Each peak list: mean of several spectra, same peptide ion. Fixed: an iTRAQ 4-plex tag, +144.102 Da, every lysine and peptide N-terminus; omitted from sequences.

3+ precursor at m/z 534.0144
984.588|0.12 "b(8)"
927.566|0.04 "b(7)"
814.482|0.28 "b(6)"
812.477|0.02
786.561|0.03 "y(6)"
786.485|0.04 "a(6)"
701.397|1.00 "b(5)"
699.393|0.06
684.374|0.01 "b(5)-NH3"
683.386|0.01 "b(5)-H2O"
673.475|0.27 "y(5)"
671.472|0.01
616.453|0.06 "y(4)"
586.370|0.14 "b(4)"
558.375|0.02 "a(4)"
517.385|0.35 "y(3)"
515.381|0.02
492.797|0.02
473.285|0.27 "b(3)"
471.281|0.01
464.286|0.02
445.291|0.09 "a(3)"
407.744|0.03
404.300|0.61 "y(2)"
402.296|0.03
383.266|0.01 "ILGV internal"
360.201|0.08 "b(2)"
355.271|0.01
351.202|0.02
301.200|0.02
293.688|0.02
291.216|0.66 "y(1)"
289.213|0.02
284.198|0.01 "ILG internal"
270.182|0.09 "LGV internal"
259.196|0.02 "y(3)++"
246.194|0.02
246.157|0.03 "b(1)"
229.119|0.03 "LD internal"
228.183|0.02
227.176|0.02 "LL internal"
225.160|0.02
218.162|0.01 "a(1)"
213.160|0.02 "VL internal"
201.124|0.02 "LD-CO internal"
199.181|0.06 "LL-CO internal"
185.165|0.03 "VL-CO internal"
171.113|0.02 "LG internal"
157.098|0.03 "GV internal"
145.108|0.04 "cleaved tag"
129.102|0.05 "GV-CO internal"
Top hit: TNLLDILGVLIK - very strong
Modified residues: only the fixed ones; Formula: C69[13C]6H134N16[15N]2O19; Monoisotopic mass: 1599.0215 Da; Bonds covered: 11 of 11

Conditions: Sample species: Plasmodium falciparum. Fragmented using HCD.